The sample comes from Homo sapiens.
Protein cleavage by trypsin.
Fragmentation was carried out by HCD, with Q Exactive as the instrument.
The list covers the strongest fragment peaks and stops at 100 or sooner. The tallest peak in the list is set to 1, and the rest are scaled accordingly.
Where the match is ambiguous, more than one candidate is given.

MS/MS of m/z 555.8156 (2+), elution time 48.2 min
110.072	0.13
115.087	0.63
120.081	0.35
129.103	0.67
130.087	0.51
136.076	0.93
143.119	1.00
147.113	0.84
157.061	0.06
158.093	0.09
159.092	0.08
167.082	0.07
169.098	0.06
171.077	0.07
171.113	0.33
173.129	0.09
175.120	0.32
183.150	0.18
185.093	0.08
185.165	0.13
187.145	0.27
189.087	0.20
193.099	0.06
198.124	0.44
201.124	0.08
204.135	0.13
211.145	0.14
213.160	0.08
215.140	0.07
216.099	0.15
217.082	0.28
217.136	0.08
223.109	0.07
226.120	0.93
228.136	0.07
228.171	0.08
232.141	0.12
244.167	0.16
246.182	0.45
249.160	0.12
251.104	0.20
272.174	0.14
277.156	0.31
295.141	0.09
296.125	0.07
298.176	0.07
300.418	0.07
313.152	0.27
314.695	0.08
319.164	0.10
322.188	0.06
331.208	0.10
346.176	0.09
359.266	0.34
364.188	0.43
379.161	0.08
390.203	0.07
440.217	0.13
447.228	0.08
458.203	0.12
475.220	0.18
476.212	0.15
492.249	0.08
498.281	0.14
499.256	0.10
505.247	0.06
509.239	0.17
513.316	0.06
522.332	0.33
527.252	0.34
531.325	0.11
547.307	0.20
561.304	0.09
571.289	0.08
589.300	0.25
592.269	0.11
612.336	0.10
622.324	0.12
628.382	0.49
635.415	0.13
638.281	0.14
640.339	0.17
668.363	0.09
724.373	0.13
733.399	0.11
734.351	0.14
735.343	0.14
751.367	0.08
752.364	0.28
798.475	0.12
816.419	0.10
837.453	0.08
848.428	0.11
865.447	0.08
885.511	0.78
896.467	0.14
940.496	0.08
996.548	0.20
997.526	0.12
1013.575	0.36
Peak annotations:
mz,ion
147.113,y1
246.182,y2
359.266,y3
522.332,y4
635.415,y5
798.475,y6
885.511,y7
1013.575,y8
226.120,b2
313.152,b3
476.212,b4
589.300,b5
752.364,b6
865.447,b7
129.103,y1-H2O
130.087,y1-NH3
228.171,y2-H2O
996.548,y8-NH3
498.281,y8-H2O++
295.141,b3-H2O
296.125,b3-NH3
458.203,b4-H2O
571.289,b5-H2O
734.351,b6-H2O
735.343,b6-NH3
848.428,b7-NH3
198.124,a2
561.304,a5
724.373,a6
837.453,a7
547.307,prec-NH3++
185.165,int. LV-CO
213.160,int. LV
216.099,int. QS
223.109,int. SY-CO
249.160,int. YL-CO
251.104,int. SY
277.156,int. YL
346.176,int. SYL-H2O
364.188,int. SYL
379.161,int. QSY
440.217,int. YLY
492.249,int. QSYL
527.252,int. SYLY
136.076,imm(Y)
Top candidate: PQSYLYLVK
Match probability: 0.99
Other candidates: n/a
Modifications: none
Molecular formula: C54H83N11O14
Monoisotopic mass: 1109.6121 Da
Precursor error: +4.1 ppm
Cleavages seen: 8 of 8
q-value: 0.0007
Organism: Homo sapiens
Order taken from the database: none